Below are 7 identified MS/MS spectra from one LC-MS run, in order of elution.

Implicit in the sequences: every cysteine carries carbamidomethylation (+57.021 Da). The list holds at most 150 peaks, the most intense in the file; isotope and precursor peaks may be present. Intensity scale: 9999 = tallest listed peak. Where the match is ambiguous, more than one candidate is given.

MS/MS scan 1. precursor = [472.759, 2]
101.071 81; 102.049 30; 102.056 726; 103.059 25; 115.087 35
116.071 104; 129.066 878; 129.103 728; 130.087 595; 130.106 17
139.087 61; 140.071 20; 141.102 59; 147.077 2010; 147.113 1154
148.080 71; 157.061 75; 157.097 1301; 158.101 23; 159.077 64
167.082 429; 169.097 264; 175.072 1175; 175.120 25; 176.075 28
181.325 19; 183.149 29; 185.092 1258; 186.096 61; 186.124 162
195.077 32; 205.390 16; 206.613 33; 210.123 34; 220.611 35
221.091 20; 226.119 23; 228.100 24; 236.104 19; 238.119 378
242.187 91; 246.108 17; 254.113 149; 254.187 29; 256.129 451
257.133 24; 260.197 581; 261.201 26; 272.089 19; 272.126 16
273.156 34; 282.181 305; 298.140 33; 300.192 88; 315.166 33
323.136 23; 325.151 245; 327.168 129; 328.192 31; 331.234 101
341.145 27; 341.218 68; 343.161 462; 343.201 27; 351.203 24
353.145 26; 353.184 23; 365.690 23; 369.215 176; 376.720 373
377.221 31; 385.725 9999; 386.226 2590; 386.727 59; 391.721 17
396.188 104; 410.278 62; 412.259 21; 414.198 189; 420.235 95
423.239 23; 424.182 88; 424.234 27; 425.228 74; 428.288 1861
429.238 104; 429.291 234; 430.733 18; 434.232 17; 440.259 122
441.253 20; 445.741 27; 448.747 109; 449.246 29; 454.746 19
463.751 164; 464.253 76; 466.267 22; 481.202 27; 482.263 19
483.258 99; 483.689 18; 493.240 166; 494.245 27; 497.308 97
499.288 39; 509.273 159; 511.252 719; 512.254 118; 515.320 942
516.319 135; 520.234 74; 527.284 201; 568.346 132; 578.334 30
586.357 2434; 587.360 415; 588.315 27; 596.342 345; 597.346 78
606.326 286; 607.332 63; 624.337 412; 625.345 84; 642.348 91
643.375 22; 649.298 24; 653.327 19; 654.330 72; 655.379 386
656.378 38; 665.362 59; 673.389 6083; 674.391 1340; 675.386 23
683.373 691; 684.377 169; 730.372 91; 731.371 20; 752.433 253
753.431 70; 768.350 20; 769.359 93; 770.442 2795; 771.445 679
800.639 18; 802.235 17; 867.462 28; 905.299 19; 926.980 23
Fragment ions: y(8)++ (385.725), y(7)+ (673.389), y(8)+ (770.442), y(8)++ iso1 (386.226), y(6)+ (586.357), a(2)+ (147.077), y(4)+ (428.288), y(7)+ iso1 (674.391), internal SP-CO (157.097), internal SP (185.092), b(2)+ (175.072), y(1)+ (147.113), y(5)+ (515.320), y(1)-H2O+ (129.103), internal PSASPA (511.252), y(8)+ iso1 (771.445), y(1)-NH3+ (130.087), y(2)+ (260.197), internal SPSA (343.161), internal PSA (256.129), internal SP-H2O (167.082), y(6)+ iso1 (587.360), y(7)-H2O+ (655.379), internal PSA-H2O (238.119), y(8)-H2O++ (376.720), internal PAL (282.181), internal PA (169.097), y(8)-H2O+ (752.433), y(4)+ iso1 (429.291), internal SPAL (369.215), parent-H2O++ (463.751), b(3)-H2O+ (254.113), y(5)+ iso1 (516.319), y(6)-H2O+ (568.346), internal ASPA (327.168), internal PSASPA iso1 (512.254), y(9)++ (429.238), y(3)+ (331.234), y(5)-H2O+ (497.308), y(9)-H2O++ (420.235), y(2)-H2O+ (242.187), parent-H2O++ iso1 (464.253), b(2)-H2O+ (157.061), a(2)+ iso1 (148.080), y(8)-H2O+ iso1 (753.431), internal SA (159.077), y(4)-H2O+ (410.278), internal SP iso1 (186.096), internal PA-CO (141.102), y(8)++ iso2 (386.727), y(7)-H2O+ iso1 (656.378), y(7)-H2O++ (328.192), y(8)-H2O++ iso1 (377.221), b(2)+ iso1 (176.075), b(4)-H2O+ (341.145), y(2)+ iso1 (261.201), internal SAS-H2O (228.100), internal PSA iso1 (257.133), internal SP-CO iso1 (158.101), internal SAS (246.108), y(1)-H2O+ iso1 (130.106), b(3)+ (272.126)
Proposed sequence: SSPSASPALK (very strong, 99%)
PTMs: none | Elemental formula: C40H69N11O15 | Theoretical neutral mass: 943.4975 Da | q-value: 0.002 | Measured neutral mass: 943.503 Da | Residues the ladder does not order: none

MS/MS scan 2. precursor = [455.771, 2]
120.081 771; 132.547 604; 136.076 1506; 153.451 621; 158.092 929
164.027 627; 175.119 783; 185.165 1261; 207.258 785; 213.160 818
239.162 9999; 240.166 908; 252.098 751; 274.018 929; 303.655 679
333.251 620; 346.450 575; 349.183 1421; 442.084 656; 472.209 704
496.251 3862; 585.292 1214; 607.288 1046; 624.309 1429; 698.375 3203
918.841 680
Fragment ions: y(5)+ (698.375), a(2)+ (185.165), y(4)+ (585.292), y(1)-NH3+ (158.092), b(2)+ (213.160), y(1)+ (175.119), y(3)+ (472.209)
Proposed sequence: VLLICHR (strong, 85%)
PTMs: only the fixed ones | Elemental formula: C40H71N13O9S | Theoretical neutral mass: 909.5218 Da | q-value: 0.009 | Measured neutral mass: 909.527 Da | Residues the ladder does not order: V1-L2, C5-H6

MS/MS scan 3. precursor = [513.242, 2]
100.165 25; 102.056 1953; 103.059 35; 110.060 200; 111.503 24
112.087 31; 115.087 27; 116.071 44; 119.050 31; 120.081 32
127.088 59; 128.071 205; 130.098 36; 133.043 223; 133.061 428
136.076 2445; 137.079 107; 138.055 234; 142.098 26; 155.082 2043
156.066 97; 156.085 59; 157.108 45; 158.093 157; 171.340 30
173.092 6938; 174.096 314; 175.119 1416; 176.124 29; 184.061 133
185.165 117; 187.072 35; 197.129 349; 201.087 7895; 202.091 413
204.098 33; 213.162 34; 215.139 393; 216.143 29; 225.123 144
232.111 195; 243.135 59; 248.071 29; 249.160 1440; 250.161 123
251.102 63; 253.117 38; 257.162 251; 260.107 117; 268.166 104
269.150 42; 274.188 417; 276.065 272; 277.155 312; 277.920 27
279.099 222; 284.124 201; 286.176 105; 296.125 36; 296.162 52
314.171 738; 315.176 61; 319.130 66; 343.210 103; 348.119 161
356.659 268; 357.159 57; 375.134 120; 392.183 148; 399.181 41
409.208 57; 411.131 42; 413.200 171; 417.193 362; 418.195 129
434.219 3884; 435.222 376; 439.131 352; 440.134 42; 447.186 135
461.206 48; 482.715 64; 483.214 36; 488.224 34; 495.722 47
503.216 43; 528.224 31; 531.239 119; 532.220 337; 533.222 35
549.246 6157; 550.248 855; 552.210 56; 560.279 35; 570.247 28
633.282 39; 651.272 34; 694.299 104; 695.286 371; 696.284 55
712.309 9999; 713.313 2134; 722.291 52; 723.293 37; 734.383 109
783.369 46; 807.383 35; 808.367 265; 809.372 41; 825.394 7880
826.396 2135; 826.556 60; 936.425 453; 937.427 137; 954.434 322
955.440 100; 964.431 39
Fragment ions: y(5)+ (712.309), b(2)+ (201.087), y(6)+ (825.394), a(2)+ (173.092), y(4)+ (549.246), y(3)+ (434.219), Y immonium (136.076), y(6)+ iso1 (826.396), y(5)+ iso1 (713.313), E immonium (102.056), internal LY-CO (249.160), y(1)+ (175.119), y(4)+ iso1 (550.248), b(3)+ (314.171), y(7)-H2O+ (936.425), y(2)+ (274.188), b(2)+ iso1 (202.091), internal EL-CO (215.139), y(3)+ iso1 (435.222), y(5)-NH3+ (695.286), y(3)-NH3+ (417.193), internal YDC (439.131), y(4)-NH3+ (532.220), y(7)+ (954.434), a(2)+ iso1 (174.096), internal LY (277.155), internal DC (276.065), y(5)++ (356.659), y(6)-NH3+ (808.367), y(2)-NH3+ (257.162), C(cam) immonium (133.043), internal YD (279.099), internal CV-CO (232.111), y(6)++ (413.200), y(1)-NH3+ (158.093), internal LYD (392.183), internal EL-H2O (225.123), y(7)-H2O+ iso1 (937.427), y(3)-NH3+ iso1 (418.195), internal LY-CO iso1 (250.161), internal DCV (375.134), y(4)-H2O+ (531.239), internal CV (260.107), Y immonium iso1 (137.079), a(3)+ (286.176), y(5)-H2O+ (694.299), y(7)+ iso1 (955.440), internal YD-CO (251.102), b(3)+ iso1 (315.176), internal EL (243.135), y(5)++ iso1 (357.159), internal LYDC (552.210), y(5)-NH3+ iso1 (696.284), b(3)-H2O+ (296.162), y(1)-H2O+ (157.108), internal YDC iso1 (440.134), y(6)-NH3+ iso1 (809.372), E immonium iso1 (103.059), y(4)-NH3+ iso1 (533.222), y(6)-H2O+ (807.383), R-NH3 immonium (112.087), y(1)+ iso1 (176.124), internal EL-CO iso1 (216.143), internal DC-CO (248.071)
Proposed sequence: AELYDCVR (very strong, 99%)
PTMs: only the fixed ones | Elemental formula: C43H68N12O15S | Theoretical neutral mass: 1024.4648 Da | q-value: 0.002 | Measured neutral mass: 1024.469 Da | Residues the ladder does not order: none

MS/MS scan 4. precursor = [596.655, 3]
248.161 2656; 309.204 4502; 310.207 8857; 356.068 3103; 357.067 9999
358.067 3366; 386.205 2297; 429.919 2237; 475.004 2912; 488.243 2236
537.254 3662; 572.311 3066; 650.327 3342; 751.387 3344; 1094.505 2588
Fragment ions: y(5)+ (537.254), y(7)+ (751.387), b(5)+ (572.311), y(2)+ (248.161)
Proposed sequence: SKIENPPATVTLSSDTK (strong, 90%)
PTMs: none | Elemental formula: C76H130N20O29 | Theoretical neutral mass: 1786.9313 Da | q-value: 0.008 | Measured neutral mass: 1786.943 Da | Residues the ladder does not order: S1-N5, P6-V10, T11-L12, S13-D15, T16-K17

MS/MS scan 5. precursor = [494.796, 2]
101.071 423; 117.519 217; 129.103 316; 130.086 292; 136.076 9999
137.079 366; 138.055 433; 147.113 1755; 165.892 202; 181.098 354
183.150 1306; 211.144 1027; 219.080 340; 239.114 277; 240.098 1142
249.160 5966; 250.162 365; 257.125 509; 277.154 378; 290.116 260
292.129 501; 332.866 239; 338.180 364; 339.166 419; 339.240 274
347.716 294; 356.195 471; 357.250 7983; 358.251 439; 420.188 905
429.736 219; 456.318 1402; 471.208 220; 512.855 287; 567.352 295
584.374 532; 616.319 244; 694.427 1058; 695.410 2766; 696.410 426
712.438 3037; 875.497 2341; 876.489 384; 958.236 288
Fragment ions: Y immonium (136.076), y(3)+ (357.250), a(2)+ (249.160), y(6)+ (712.438), y(6)-NH3+ (695.410), y(7)+ (875.497), y(1)+ (147.113), y(4)+ (456.318), internal PI-CO (183.150), internal PI (211.144), internal YQQ (420.188), y(5)+ (584.374), internal QQ (257.125), internal YQ (292.129), internal QQV (356.195), y(3)+ iso1 (358.251), y(6)-NH3+ iso1 (696.410), Q immonium (101.071), b(2)+ (277.154), Y immonium iso1 (137.079), a(2)+ iso1 (250.162), y(1)-H2O+ (129.103), y(5)-NH3+ (567.352), y(1)-NH3+ (130.086), y(3)-H2O+ (339.240), y(7)-NH3++ (429.736)
Proposed sequence: LYQQVPIK (very strong, 99%)
PTMs: none | Elemental formula: C47H77N11O12 | Theoretical neutral mass: 987.5753 Da | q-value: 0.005 | Measured neutral mass: 987.577 Da | Residues the ladder does not order: P6-I7

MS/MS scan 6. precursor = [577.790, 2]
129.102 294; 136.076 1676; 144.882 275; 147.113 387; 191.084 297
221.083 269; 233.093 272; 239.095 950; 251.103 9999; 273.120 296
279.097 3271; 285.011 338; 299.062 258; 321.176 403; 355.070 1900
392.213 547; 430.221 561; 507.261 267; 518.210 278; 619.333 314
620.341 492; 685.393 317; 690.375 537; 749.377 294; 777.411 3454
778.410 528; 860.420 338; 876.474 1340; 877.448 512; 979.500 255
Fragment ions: a(2)+ (251.103), y(8)+ (777.411), b(2)+ (279.097), Y immonium (136.076), y(9)+ (876.474), y(9)-NH3++ (430.221), y(4)+ (392.213), y(7)+ (690.375), y(8)+ iso1 (778.410), y(3)+ (321.176), y(1)+ (147.113), y(6)+ (619.333), internal SAN (273.120), y(1)-H2O+ (129.102)
Proposed sequence: DYVSANIASSK (very strong, 99%)
PTMs: none | Elemental formula: C49H79N13O19 | Theoretical neutral mass: 1153.5615 Da | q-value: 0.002 | Measured neutral mass: 1153.565 Da | Residues the ladder does not order: D1-Y2, N6-I7

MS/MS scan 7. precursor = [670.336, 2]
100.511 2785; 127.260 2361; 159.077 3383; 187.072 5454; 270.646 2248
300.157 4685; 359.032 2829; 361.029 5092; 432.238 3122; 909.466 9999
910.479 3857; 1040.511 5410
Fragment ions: y(8)+ (909.466), b(2)+ (187.072), y(9)+ (1040.511), b(3)+ (300.157), a(2)+ (159.077)
Proposed sequence: DALMSNDSFVIK (strong, 90%)
PTMs: none | Elemental formula: C58H94N14O20S | Theoretical neutral mass: 1338.6490 Da | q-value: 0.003 | Measured neutral mass: 1338.657 Da | Residues the ladder does not order: D1-A2, S5-K12

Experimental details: The biological material was derived from Caenorhabditis elegans. GFP-nanobody immunoprecipitation of GFP::BUB-1 from embryo lysate; SDS-PAGE, in-gel DTT/IAA reduction-alkylation and trypsin digestion; Zr-IMAC phosphopeptide enrichment; nanoLC C18 on Q Exactive Plus, DDA top 15; Mascot search. Sample details: material: embryo extract; genotype: endogenous GFP-tagged BUB-1; treatment: GFP nanobody pull-down. Digestion enzyme: trypsin. Tandem mass spectra were obtained on Q Exactive Plus.